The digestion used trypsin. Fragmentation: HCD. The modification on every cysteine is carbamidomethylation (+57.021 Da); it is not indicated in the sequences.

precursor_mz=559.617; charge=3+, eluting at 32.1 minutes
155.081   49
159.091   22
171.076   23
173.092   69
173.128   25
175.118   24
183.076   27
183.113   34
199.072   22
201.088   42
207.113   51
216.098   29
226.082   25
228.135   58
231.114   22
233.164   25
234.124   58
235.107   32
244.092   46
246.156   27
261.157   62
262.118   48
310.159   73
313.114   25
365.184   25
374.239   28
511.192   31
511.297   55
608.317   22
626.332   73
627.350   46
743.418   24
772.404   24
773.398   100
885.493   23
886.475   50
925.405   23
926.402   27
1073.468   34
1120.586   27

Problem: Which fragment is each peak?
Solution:
* 773.398 = y6
* 626.332 = y5
* 173.092 = a2
* 261.157 = y2
* 511.297 = y4
* 886.475 = y7
* 201.088 = b2
* 374.239 = y3
* 1120.586 = y9
* 183.076 = b2-H2O

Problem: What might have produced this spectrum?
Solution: EALNESFLFN[+0.9840]HLNK (99%)

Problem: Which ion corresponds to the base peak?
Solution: The peak at m/z 773.398 belongs to y6, i.e. the last 6 residues (FNHLNK), charge 1+.

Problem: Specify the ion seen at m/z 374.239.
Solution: Identity of m/z 374.239: y3 - the last 3 residues (LNK), charge 1+.

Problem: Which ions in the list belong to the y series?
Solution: y2, y3, y4, y5, y6, y7 and y9.

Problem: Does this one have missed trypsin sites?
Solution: There are none.